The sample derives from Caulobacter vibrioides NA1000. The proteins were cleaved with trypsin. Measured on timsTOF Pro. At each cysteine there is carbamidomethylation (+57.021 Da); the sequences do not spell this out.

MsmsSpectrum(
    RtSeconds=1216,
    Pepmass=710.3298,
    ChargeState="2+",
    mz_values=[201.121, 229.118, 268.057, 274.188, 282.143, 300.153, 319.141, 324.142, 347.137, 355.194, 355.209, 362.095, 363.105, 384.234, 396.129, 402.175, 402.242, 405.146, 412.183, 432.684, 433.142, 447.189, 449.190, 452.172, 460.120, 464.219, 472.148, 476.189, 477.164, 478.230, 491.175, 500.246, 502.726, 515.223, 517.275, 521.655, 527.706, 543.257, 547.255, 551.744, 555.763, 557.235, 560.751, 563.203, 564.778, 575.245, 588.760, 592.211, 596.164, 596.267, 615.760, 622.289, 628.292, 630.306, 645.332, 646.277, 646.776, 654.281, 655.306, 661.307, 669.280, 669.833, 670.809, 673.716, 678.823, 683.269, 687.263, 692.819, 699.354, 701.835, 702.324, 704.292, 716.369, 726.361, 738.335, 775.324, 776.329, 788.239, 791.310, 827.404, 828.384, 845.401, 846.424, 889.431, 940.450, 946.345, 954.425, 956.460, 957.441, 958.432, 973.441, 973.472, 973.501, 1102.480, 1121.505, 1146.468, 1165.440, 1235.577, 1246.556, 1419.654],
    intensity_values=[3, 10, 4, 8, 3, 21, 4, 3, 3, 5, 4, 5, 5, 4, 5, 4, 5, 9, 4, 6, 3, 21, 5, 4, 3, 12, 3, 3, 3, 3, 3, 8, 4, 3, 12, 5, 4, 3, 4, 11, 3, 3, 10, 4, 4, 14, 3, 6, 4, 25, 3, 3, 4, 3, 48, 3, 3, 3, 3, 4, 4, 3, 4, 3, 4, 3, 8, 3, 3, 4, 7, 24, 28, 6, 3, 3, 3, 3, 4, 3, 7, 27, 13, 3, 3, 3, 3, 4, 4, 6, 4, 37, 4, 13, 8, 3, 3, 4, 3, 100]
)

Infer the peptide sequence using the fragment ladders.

With m/z 710.3298 and charge 2+, the precursor has a neutral mass of 1418.645 Da.

The y series is read from the C-terminus and starts from water plus a proton (19.018):
y2 274.188: +255.170 = a gap (could be R + V, in either order)
y3 402.242: +128.054 = Q
y4 517.275: +115.033 = D
y5 645.332: +128.057 = Q
y6 716.369: +71.037 = A
y7 845.401: +129.032 = E
y8 973.472: +128.071 = Q
The whole peptide (MH+) lies 446.18 above the last y ion, matching a gap (residues unknown)

b ladder as read from the N-terminus, with a proton (1.007) as the base:
b2 229.118: +228.111 = a gap (could be D + L/I, or E + V, or M + P, in either order)
b3 300.153: +71.035 = A
b4 447.189: +147.036 = M(+15.99)
b5 575.245: +128.056 = Q
b6 704.292: +129.047 = E
b7 775.324: +71.032 = A
b 1146.468: +371.144 = a gap (residues unknown)
What is left from the last b ion to MH+ less water: 255.17 = a gap (could be R + V, in either order)

These singly charged ions give only part of the sequence: [228.111]AM(ox)QEAQDQ[255.170].

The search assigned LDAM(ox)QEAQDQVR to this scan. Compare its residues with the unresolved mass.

Gap 228.111 -> LD (228.111)
Gap 255.170 -> VR (255.170)
The peptide's calculated mass is 1418.646 Da.

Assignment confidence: 99%
Explained peaks: 201.121 is a_2, 229.118 is b_2, 274.188 is y_2, 282.143 is b_3-H2O, 300.153 is b_3, 347.137 is internal-AM(ox)Q, 384.234 is y_3-H2O, 402.242 is y_3, 447.189 is b_4, 478.230 is y_8-H2O²⁺, 500.246 is y_4-NH3, 517.275 is y_4, 547.255 is a_5, 551.744 is y_9-H2O²⁺, 557.235 is b_5-H2O, 560.751 is y_9²⁺, 575.245 is b_5, 596.267 is y_10²⁺, 645.332 is y_5, 687.263 is b_6-NH3, 699.354 is y_6-NH3, 704.292 is b_6, 716.369 is y_6, 775.324 is b_7, 776.329 is b_7 13C, 827.404 is y_7-H2O, 828.384 is y_7-NH3, 845.401 is y_7, 956.460 is y_8-NH3, 973.472 is y_8, 1102.480 is y_9-H2O, 1146.468 is b_10, 1419.654 is parent